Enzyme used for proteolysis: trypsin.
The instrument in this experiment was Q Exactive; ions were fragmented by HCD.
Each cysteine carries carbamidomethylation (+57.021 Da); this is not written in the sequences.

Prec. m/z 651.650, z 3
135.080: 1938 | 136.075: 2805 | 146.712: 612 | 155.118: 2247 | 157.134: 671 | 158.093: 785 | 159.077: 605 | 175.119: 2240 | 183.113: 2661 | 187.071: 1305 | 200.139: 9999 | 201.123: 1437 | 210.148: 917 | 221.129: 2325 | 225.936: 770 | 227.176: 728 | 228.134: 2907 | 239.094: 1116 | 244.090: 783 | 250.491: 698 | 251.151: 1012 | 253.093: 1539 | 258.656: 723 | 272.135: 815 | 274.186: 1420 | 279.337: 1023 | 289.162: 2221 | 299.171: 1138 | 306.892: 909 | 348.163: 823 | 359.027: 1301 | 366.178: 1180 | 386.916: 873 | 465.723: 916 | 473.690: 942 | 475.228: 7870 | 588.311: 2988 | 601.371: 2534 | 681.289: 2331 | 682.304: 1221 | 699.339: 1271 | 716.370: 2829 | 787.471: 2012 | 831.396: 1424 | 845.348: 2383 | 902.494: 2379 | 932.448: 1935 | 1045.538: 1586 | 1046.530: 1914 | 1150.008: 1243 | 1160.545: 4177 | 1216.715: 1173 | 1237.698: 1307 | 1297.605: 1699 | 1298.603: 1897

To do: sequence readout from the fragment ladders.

Precursor record: m/z 651.650 | charge 3+ | neutral mass 1951.928 Da.

Start at 19.018 (water plus a proton) and follow the y series from the C-terminus:
y1 175.119: +156.101 = R
y? 289.162: +114.043 = tentatively N, or G + G
y? 475.228: +186.066 = a mass that would fit W, or A + D, or E + G
y? 588.311: +113.083 = L/I
y? 716.370: +128.059 = Q
y? 831.396: +115.026 = D
y? 932.448: +101.052 = T
y? 1045.538: +113.090 = L/I
y? 1160.545: +115.007 = D
y? 1297.605: +137.060 = H
Spacing between the final y ion and MH+: 655.33 = a gap, not read here

b ions in order from the N-terminus, measured from a proton (1.007):
b2 228.134: +227.127 = a mass that would fit A + R, or L/I + N, or Q + V
b3 299.171: +71.037 = A

From b 299.171, y 1297.605 and the neutral mass: 357.17 = a gap, not read here

Putting the steps together: [gap 227.127]A[gap 357.17]HDLTDQL[gap 186.066][gap 114.043]R. This is not a full sequence. Each L may be isoleucine.

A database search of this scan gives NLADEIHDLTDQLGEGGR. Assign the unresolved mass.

- NL: calculated 227.127, observed 227.127
- DEI: calculated 357.154, observed 357.17
- GE: calculated 186.064, observed 186.066
- GG: calculated 114.043, observed 114.043
The peptide's calculated mass is 1951.924 Da.

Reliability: almost certain
Matched peaks: 175.119 [y1], 289.162 [y3], 475.228 [y5], 588.311 [y6], 716.370 [y7], 831.396 [y8], 932.448 [y9], 1045.538 [y10], 1160.545 [y11], 1297.605 [y12], 228.134 [b2], 299.171 [b3], 158.093 [y1-NH3], 272.135 [y3-NH3], 699.339 [y7-NH3], 200.139 [a2], 159.077 [int. AD-CO], 187.071 [int. AD], 251.151 [int. IH], 253.093 [int. HD], 366.178 [int. IHD], 1298.603 [y12+i]